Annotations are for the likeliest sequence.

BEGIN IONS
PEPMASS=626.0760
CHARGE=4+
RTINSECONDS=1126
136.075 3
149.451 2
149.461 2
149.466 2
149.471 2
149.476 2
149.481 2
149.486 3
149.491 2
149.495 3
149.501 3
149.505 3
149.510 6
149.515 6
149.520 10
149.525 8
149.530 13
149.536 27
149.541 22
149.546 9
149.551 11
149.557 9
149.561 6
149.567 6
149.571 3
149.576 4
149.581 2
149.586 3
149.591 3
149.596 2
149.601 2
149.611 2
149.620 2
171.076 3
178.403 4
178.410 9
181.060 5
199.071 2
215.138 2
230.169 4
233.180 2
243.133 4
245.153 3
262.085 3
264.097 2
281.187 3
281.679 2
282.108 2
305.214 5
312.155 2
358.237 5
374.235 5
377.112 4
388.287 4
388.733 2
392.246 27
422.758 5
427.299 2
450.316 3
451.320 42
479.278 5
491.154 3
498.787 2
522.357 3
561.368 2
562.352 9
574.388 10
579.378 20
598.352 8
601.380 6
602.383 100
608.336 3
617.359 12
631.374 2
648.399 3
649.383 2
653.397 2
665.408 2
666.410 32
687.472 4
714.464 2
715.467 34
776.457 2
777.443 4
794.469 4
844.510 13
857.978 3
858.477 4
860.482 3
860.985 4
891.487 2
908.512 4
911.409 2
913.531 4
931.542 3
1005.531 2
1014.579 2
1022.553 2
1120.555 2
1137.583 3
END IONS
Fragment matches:
  451.32 y_1
  579.38 y_2
  666.41 y_3
  794.47 y_4
  908.51 y_5
  1022.55 y_6
  1137.58 y_7
  392.25 b_1
  602.38 b_3
  715.47 b_4
  844.51 b_5
  931.54 b_6
  561.37 y_2-H2O
  562.35 y_2-NH3
  281.68 y_2-NH3 2+
  648.40 y_3-H2O
  649.38 y_3-NH3
  776.46 y_4-H2O
  777.44 y_4-NH3
  388.73 y_4-H2O 2+
  891.49 y_5-NH3
  1005.53 y_6-NH3
  1120.56 y_7-NH3
  913.53 b_6-H2O
  1014.58 b_7-H2O
  574.39 a_3
  687.47 a_4
  215.14 int(IE-CO)
  243.13 int(IE)
  262.09 int(NM(ox))
  377.11 int(NM(ox)D)
  491.15 int(NM(ox)DN)
  305.21 cleaved tag
Best candidate: (tmtpro)-SPLIESTANM(ox)DNNQSQK(tmtpro) (very strong)
Mods: a TMTpro tag on the N-terminus, oxidation on M10 and a TMTpro tag on K17
Elemental formula: C91[13C]14H175N25[15N]4O38S
Theoretical neutral mass: 2500.2725 Da
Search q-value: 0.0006
Source protein: Protein phosphatase 1 regulatory subunit 12A (PPP1R12A, O14974)
Position in protein: 299-315

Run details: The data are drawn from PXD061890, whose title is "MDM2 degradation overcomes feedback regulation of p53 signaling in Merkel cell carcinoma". Sample species: Homo sapiens. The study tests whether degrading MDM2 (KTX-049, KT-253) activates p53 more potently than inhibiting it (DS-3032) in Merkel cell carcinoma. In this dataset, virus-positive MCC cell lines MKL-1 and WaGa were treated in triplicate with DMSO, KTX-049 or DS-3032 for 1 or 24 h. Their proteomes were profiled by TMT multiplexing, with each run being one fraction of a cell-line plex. Cells lysed in 8 M urea/EPPS, reduced (TCEP), alkylated (iodoacetamide), methanol-chloroform precipitated, trypsin digested, TMT labelled and fractionated; analysed on Orbitrap Fusion Lumos. The digestion used trypsin. Spectra from Orbitrap Fusion Lumos, fragmentation method HCD.